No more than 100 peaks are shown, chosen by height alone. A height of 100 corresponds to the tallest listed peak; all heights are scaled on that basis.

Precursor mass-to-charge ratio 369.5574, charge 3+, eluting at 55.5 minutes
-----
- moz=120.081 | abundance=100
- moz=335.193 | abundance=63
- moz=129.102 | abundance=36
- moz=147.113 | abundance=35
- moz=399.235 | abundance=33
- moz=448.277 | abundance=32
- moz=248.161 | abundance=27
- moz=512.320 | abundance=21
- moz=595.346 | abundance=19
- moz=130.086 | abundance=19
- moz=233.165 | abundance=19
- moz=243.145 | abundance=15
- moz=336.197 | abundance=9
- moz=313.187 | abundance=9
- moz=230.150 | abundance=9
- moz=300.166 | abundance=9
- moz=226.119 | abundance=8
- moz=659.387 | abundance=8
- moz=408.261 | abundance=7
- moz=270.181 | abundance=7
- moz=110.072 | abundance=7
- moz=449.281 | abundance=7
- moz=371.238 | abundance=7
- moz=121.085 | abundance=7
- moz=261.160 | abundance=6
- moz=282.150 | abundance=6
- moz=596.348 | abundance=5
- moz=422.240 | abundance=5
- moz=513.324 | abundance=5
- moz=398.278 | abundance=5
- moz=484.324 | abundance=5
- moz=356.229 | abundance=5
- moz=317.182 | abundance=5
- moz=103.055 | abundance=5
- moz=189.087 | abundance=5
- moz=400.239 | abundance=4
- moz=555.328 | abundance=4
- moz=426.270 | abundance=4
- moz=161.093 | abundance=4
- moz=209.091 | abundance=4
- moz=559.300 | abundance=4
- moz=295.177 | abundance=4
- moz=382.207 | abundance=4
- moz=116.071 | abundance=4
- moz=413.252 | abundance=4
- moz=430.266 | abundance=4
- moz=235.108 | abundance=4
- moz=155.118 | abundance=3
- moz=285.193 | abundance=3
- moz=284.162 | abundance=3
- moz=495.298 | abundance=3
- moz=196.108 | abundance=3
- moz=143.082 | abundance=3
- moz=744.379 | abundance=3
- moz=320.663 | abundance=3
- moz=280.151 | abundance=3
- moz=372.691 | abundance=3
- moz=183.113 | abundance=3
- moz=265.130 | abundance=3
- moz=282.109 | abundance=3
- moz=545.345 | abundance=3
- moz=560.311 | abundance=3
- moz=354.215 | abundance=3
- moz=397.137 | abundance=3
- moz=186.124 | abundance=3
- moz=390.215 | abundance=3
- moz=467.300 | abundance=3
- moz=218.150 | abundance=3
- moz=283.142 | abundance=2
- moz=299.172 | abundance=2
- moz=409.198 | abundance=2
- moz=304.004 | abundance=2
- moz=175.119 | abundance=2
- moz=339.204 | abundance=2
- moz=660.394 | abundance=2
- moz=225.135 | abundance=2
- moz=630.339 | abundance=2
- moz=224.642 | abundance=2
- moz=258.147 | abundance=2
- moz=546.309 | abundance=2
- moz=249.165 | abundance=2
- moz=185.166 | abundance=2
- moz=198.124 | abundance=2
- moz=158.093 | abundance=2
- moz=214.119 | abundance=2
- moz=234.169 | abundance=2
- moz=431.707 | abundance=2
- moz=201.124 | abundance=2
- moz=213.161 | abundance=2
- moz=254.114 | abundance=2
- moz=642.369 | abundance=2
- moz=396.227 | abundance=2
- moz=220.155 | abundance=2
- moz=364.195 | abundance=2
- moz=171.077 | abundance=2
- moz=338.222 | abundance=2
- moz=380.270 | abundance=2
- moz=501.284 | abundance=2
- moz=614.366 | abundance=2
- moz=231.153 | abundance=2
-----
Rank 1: NKGVLFISTK 99%
Monoisotopic mass: 1105.6495 Da
Intensity explained: 78%
Protein: Large ribosomal subunit protein bL25 (rplY, A0AAI8MLH2)
Observed mass: 1105.650 Da
Stretches of unproven order: N1-K2
Fragment ions:
m/z 116.071: y2-NH3++
m/z 120.081: immonium F
m/z 121.085: immonium F M+1
m/z 129.102: y1-H2O
m/z 130.086: y1-NH3
m/z 147.113: y1
m/z 161.093: int. ST-CO
m/z 171.077: int. ST-H2O
m/z 183.113: int. IS-H2O
m/z 185.166: int. VL-CO
m/z 186.124: int. KG
m/z 189.087: int. ST
m/z 201.124: int. IS
m/z 213.161: int. VL
m/z 224.642: y4++
m/z 225.135: b2-H2O
m/z 226.119: b2-NH3
m/z 230.150: y2-H2O
m/z 231.153: y2-H2O M+1
m/z 233.165: int. LF-CO
m/z 234.169: int. LF-CO M+1
m/z 243.145: b2
m/z 248.161: y2
m/z 249.165: y2 M+1
m/z 261.160: int. LF
m/z 270.181: int. GVL
m/z 283.142: b3-NH3
m/z 285.193: int. KGV
m/z 300.166: b3
m/z 317.182: y3-H2O
m/z 335.193: y3
m/z 336.197: y3 M+1
m/z 371.238: a4
m/z 382.207: b4-NH3
m/z 398.278: int. KGVL
m/z 399.235: b4
m/z 400.239: b4 M+1
m/z 430.266: y4-H2O
m/z 448.277: y4
m/z 449.281: y4 M+1
m/z 484.324: a5
m/z 495.298: b5-NH3
m/z 512.320: b5
m/z 513.324: b5 M+1
m/z 595.346: y5
m/z 596.348: y5 M+1
m/z 659.387: b6
m/z 660.394: b6 M+1

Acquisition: The sample under study is from Helicobacter cinaedi CCUG 18818 = ATCC BAA-847. The digest was prepared with trypsin. Acquisition was done on Q Exactive HF.